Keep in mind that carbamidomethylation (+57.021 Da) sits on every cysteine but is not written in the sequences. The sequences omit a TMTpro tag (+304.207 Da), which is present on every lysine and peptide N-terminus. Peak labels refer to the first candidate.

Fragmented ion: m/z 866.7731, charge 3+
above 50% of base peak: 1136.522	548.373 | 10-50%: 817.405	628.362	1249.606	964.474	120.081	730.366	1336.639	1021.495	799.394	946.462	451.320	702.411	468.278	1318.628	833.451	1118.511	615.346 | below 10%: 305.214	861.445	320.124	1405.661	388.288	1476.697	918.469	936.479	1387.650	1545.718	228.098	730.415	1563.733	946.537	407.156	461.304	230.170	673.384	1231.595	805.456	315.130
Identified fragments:
ion	m/z
F immonium	120.081
intact tag	305.214
int(FGD)	320.124
int(DSFG)	407.156
y1	451.320
b1	468.278
y2	548.373
b2	615.346
y3-NH3	628.362
y4	702.411
b4-H2O	799.394
b4	817.405
y5	833.451
a5	936.479
b5-H2O	946.462
y6	946.537
b5	964.474
b6	1021.495
b7-H2O	1118.511
b7	1136.522
b8-H2O	1231.595
b8	1249.606
b9-H2O	1318.628
b9	1336.639
b10-H2O	1405.661
b11-H2O	1476.697
b12-H2O	1563.733
ID: YFDSFGDLSSASAIMGN(-nh3)PK
Confidence: leaning
Could also be: n/a

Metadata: Organism(s): Rattus norvegicus. The sample: material: hippocampus; time: aged (70 weeks old at start); tmt mix: ethanol gavage and water gavage rats; fraction: 10. The digest was prepared with trypsin. Analysis was carried out on Q Exactive HF.